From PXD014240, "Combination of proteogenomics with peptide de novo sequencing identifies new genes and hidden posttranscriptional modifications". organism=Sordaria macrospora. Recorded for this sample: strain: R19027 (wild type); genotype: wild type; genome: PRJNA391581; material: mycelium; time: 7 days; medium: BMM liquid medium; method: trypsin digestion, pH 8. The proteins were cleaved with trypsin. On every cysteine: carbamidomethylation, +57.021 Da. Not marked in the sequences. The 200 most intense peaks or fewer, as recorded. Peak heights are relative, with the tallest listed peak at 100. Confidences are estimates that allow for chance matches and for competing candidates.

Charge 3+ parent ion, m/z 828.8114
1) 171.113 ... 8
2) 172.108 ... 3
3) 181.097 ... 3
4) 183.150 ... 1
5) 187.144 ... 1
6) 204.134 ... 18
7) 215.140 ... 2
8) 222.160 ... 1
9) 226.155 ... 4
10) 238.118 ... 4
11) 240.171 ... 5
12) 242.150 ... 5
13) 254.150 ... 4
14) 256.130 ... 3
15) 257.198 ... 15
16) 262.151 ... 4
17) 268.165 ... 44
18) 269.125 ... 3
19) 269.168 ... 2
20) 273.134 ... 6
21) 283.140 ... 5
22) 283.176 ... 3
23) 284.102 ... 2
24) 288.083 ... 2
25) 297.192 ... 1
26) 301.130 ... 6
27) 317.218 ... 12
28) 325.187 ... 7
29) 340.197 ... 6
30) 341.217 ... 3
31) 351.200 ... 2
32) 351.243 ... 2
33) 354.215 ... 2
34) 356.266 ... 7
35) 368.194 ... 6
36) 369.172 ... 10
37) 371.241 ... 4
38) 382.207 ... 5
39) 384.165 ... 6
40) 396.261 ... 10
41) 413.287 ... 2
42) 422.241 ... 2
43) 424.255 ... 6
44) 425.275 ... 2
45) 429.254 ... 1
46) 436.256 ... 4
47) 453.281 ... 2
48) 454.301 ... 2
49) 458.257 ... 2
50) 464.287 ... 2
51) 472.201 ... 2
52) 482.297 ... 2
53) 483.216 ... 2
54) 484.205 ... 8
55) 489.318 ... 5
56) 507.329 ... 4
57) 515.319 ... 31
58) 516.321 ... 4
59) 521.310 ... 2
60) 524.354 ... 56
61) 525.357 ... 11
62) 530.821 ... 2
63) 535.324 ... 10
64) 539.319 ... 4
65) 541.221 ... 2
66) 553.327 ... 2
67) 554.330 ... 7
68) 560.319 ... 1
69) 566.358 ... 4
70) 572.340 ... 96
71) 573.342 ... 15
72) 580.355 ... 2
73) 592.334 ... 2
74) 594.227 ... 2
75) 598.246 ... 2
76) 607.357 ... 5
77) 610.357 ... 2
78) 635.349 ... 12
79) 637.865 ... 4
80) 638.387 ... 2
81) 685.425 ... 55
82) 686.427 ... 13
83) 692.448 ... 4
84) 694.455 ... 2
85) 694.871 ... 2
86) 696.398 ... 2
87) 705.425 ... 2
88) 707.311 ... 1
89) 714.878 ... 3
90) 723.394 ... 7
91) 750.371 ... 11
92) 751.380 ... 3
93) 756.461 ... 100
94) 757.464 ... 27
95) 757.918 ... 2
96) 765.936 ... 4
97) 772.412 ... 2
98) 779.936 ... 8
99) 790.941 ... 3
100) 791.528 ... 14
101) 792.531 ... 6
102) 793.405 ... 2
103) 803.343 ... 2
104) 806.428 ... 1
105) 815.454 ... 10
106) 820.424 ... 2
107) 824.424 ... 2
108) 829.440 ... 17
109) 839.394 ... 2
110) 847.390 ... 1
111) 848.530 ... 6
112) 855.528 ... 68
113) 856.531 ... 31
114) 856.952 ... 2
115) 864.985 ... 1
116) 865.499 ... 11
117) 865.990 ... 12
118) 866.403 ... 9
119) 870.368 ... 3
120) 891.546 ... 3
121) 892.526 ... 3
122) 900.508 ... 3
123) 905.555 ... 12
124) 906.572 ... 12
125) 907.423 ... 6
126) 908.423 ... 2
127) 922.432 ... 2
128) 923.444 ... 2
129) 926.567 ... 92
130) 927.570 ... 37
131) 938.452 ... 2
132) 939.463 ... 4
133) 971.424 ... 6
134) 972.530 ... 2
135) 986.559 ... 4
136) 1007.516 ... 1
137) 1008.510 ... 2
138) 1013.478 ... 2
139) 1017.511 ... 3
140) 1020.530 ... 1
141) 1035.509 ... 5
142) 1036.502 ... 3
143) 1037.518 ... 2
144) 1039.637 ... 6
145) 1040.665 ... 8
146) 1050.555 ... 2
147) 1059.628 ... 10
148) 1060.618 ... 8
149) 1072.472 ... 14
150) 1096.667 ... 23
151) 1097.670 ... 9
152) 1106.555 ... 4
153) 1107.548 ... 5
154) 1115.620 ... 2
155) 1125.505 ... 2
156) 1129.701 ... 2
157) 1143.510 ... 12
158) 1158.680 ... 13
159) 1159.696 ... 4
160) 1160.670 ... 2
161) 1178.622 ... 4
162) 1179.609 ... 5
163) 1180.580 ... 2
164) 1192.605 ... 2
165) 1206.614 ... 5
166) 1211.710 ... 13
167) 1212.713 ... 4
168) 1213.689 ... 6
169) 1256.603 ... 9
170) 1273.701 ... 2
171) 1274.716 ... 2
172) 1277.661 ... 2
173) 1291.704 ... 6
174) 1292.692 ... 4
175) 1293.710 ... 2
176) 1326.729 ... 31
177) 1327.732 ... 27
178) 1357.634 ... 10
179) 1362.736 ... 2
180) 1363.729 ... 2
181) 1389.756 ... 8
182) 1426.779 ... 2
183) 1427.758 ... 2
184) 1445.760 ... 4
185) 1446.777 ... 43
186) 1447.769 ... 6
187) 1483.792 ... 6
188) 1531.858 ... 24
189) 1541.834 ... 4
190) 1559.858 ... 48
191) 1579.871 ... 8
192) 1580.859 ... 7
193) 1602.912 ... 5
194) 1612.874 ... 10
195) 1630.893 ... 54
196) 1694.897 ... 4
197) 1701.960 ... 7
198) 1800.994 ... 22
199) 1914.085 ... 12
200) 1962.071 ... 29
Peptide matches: {"KKPAVPAVGGPGVDDGLAVALGPTLGK": 0.99}
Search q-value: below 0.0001 | Species: Sordaria macrospora | Order not fixed by the main ion series: P3-V5, P6-A7, P11-G12, P23-T24, G26-K27
Explained peaks: 171.113 = int. AV; 187.144 = int. TL-28; 204.134 = y2; 215.140 = int. TL; 226.155 = int. KP; 238.118 = int. GPT-18; 240.171 = b2-17; 242.150 = int. GLA; 254.150 = int. PGV; 256.130 = int. GPT; 257.198 = b2; 268.165 = int. PAV; 269.125 = int. GGPG; 269.168 = int. PAV isotope; 288.083 = int. DDG; 297.192 = int. KPA; 317.218 = y3; 325.187 = int. PAVG; 341.217 = int. GLAV; 382.207 = int. PAVGG; 396.261 = b8^2; 436.256 = int. PAVPA; 453.281 = b10^2; 484.205 = int. PGVDD; 507.329 = b5-17; 515.319 = y5; 516.321 = y5 isotope; 521.310 = b12-18^2; 524.354 = b5; 525.357 = b5 isotope; 535.324 = int. PAVPAV; 554.330 = y6-18; 572.340 = y6; 573.342 = y6 isotope; 685.425 = y7; 686.427 = y7 isotope; 692.448 = b7; 694.871 = b15^2; 714.878 = b16-17^2; 723.394 = b16^2; 756.461 = y8; 757.464 = y8 isotope; 779.936 = b17^2; 815.454 = b18^2; 848.530 = b9; 855.528 = y9; 856.531 = y9 isotope; 864.985 = b19^2; 900.508 = b20^2; 905.555 = b10; 926.567 = y10; 927.570 = y10 isotope; 972.530 = y22-17^2; 1039.637 = y11; 1059.628 = b12; 1096.667 = y12; 1097.670 = y12 isotope; 1160.670 = b26-18^2; 1211.710 = y13; 1212.713 = y13 isotope; 1326.729 = y14; 1327.732 = y14 isotope; 1427.758 = b16-18; 1445.760 = b16; 1541.834 = b17-17; 1579.871 = y17; 1612.874 = b18-17